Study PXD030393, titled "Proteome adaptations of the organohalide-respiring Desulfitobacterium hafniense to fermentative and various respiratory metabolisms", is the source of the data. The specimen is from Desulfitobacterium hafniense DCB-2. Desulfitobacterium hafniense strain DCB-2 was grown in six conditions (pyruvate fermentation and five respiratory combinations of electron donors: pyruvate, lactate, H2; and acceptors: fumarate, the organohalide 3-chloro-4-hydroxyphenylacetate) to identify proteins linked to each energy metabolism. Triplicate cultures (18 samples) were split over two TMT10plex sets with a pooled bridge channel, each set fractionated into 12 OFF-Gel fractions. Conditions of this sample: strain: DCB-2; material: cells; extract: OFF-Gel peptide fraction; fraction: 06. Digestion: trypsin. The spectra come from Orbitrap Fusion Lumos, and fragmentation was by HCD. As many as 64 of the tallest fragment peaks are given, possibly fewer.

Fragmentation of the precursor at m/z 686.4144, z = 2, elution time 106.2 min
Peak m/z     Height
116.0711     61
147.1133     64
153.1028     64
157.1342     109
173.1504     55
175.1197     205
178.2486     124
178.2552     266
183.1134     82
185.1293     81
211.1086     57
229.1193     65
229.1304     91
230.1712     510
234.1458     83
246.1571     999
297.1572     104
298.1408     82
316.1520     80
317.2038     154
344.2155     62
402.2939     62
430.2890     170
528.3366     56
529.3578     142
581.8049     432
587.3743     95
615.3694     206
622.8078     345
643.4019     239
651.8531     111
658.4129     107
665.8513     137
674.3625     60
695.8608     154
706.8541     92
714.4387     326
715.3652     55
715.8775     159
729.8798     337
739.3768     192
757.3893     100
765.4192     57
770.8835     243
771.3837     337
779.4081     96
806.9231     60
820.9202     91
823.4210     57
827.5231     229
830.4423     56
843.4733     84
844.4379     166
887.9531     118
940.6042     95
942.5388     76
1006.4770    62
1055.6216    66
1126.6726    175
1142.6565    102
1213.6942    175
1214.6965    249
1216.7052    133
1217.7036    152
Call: (tmt)-SLVNALLADAR (prob. 0.99)
Share of listed intensity explained: 37% | Source protein: GCN5-related N-acetyltransferase (Dhaf_3092, B8G054) | Residues whose order the peaks leave open: A8-D9
Peak assignments: {"y1": 175.1197, "y2-NH3": 229.1304, "whole tag": 230.1712, "y2": 246.1571, "b1": 317.2038, "a2": 402.2939, "b2": 430.2890, "b3": 529.3578, "b4": 643.4019, "b5": 714.4387, "b6": 827.5231, "y8": 843.4733, "b7": 940.6042, "y9": 942.5388, "y10": 1055.6216, "b9": 1126.6726}